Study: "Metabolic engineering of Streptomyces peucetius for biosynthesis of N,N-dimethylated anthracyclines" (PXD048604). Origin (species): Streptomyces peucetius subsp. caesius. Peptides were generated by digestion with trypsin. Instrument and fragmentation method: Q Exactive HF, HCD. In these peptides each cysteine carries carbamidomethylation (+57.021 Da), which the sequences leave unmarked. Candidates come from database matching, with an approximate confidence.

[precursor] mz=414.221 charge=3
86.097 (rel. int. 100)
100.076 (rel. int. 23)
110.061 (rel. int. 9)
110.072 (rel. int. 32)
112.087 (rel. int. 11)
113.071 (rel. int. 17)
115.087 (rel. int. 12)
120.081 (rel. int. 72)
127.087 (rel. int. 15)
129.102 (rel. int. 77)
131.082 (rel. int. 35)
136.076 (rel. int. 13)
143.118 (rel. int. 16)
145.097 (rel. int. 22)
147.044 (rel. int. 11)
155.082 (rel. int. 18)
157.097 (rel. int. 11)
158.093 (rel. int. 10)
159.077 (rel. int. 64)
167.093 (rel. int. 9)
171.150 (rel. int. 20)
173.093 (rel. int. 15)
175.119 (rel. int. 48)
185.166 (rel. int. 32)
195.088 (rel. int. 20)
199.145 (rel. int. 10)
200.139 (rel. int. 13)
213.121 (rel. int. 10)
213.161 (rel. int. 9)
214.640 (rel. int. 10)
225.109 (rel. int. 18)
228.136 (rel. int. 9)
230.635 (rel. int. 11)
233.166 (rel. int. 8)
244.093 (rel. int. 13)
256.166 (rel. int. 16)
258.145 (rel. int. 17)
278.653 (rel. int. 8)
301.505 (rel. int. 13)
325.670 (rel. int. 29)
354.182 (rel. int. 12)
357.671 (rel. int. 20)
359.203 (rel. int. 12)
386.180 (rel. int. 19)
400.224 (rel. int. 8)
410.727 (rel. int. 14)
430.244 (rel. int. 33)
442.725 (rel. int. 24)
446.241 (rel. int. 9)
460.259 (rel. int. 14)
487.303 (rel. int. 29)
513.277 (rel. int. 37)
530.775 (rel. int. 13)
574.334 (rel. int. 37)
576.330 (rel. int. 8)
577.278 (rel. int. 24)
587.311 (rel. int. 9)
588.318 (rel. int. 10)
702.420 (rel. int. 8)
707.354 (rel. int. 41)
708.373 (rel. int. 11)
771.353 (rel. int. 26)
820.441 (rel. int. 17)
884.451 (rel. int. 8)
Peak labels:
y1 +R	175.119
y4 +GPT	430.244
y5 +M[Oxidation]	577.278
y6(2+) +H	357.671
y7 +G	771.353
y7(2+)	386.180
y8 +I	884.451
y8(2+)	442.725
b2 +TG	159.077
b3 +V	258.145
y1-17	158.093
y5-64	513.277
y6-64(2+)	325.670
y7-64(2+)	354.182
y8-64	820.441
y8-64(2+)	410.727
a2	131.082
internal-GVV	256.166
imm(L/I)	86.097
imm(H)	110.072
imm(R-17)	112.087
Sequence: TGVVIGHM[Oxidation]GPTR (confidence 99%)
Formula: C52H89N17O16S
Theoretical neutral mass: 1239.6394 Da
Matched intensity: 44%
Cleavages seen: 8 of 11
Observed mass: 1239.641 Da
Residues whose order the peaks leave open: T1-G2, G9-T11